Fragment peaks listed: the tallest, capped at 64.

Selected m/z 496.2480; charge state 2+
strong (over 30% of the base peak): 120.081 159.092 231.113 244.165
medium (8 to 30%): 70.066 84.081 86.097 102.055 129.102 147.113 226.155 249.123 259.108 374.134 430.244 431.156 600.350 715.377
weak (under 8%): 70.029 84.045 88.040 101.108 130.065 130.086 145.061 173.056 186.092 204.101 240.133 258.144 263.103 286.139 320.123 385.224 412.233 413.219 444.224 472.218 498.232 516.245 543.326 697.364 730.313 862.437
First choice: EFN[Deamidated]GLWPK - confident
PTMs: deamidation on N3 | Chemical formula: C48H66N10O13 | Share of listed intensity explained: 81% | Cleavages seen: 7 of 7 | Observed mass: 990.481 Da
Annotated peaks:
  147.113 y1
  244.165 y2
  430.244 y3
  543.326 y4
  600.350 y5
  715.377 y6
  862.437 y7
  129.102 y1-H2O
  130.086 y1-NH3
  226.155 y2-H2O
  412.233 y3-H2O
  413.219 y3-NH3
  259.108 b2-H2O
  374.134 b3-H2O
  431.156 b4-H2O
  730.313 b6-H2O
  102.055 a1
  249.123 a2
  145.061 internal N[Deamidated]G-CO
  173.056 internal N[Deamidated]G
  263.103 internal FN[Deamidated]
  286.139 internal N[Deamidated]GL
  320.123 internal FN[Deamidated]G
  472.218 internal N[Deamidated]GLW
  70.066 imm P
  84.045 imm E-H2O
  84.081 imm K-NH3
  86.097 imm L/I
  101.108 imm K
  120.081 imm F
  159.092 imm W

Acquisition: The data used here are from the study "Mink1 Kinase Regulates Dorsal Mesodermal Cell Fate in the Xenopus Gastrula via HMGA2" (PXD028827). Sample origin: Xenopus tropicalis. Experimental condition: material: whole embryo lysate, soluble fraction; genotype: wild type; treatment: uninjected control; time: stage 11.5. Acquisition instrument: LTQ Orbitrap Elite.